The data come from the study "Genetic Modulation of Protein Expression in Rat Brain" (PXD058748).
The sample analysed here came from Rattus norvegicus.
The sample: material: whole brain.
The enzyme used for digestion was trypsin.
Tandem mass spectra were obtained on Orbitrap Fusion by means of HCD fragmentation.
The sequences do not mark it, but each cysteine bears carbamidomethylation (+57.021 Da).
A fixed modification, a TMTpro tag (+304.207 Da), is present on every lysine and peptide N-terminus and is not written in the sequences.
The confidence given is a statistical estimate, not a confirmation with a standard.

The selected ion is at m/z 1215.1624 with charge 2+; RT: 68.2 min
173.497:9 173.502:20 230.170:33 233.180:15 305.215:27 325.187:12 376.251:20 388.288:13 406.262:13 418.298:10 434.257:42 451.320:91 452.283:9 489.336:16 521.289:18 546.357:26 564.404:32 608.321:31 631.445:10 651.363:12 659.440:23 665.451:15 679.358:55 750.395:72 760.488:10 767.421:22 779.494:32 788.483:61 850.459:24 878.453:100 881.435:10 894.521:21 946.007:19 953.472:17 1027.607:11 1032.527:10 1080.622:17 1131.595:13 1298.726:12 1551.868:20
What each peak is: b6 878.453 | y1 451.320 | b5 750.395 | b4 679.358 | b1 434.257 | y4 779.494 | y2 564.404 | b3 608.321 | intact tag 305.215 | a6 850.459 | y5 894.521 | y12 1551.868 | y16-H2O 2+ 946.007 | b2 521.289 | y7 1080.622 | y3 665.451 | b9 1131.595 | a1 406.262 | int. PGVA 325.187 | a4 651.363 | y9 1298.726 | b8 1032.527
Best candidate: ESSAAQPGVAFSVDNTIK [firm]
Error: +0.3 ppm | Bond coverage: 14 of 17 | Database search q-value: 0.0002 | Protein match: Leucine-rich repeat protein SHOC-2 (Shoc2, Q6AYI5) | Neutral mass: 2428.310 Da | Stretches of unproven order: P7-G8, A10-F11, S12-V13